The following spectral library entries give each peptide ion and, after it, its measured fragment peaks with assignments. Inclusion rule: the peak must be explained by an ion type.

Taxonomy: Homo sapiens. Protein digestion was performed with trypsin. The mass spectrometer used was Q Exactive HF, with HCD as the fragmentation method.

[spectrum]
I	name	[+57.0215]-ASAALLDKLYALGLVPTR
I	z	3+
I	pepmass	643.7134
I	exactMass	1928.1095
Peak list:
136.076 / 0.58 Y immonium
143.081 / 0.11 int. AA
143.118 / 0.22 int. LG-28
157.134 / 0.09 int. AL-28
171.113 / 0.17 int. LG
175.119 / 0.24 y1
185.129 / 0.09 int. AL
188.103 / 0.11 a2
198.087 / 0.30 b2-18
199.108 / 0.06 int. PT
216.098 / 0.22 b2
230.114 / 0.09 int. SAA
242.151 / 0.07 int. ALG
244.129 / 0.16 int. DK
256.166 / 0.13 int. AAL
259.141 / 0.04 a3
269.124 / 0.37 b3-18
287.135 / 0.24 b3
298.176 / 0.04 int. VPT
313.188 / 0.05 y6-17^2+
343.197 / 0.10 int. SAAL
348.191 / 0.05 int. LYA
356.193 / 0.42 y3-17
357.216 / 0.09 int. LDK
358.172 / 0.66 b4
373.219 / 0.87 y3
413.239 / 0.05 int. ALLD
414.237 / 0.10 b8^2+
443.262 / 0.05 a5
470.296 / 0.10 int. LLDK
471.254 / 0.29 b5
472.290 / 0.52 y4
476.289 / 0.07 int. KLYA
584.337 / 0.12 b6
585.372 / 0.35 y5
699.367 / 0.15 b7
729.938 / 0.05 y13^2+
755.477 / 0.75 y7
786.478 / 0.05 y14^2+
818.479 / 0.08 b16-18^2+
822.000 / 0.04 y15^2+
822.499 / 0.08 y15^2+ iso1
826.514 / 0.72 y8
857.514 / 0.11 y16^2+
901.026 / 0.09 y17^2+
922.539 / 0.12 b9-18
940.546 / 0.35 b9
989.578 / 1.00 y9
1102.661 / 0.48 y10
1230.763 / 0.14 y11
1345.783 / 0.20 y12
1458.869 / 0.07 y13
1459.879 / 0.09 y13 iso1
Confidence: probable, 85%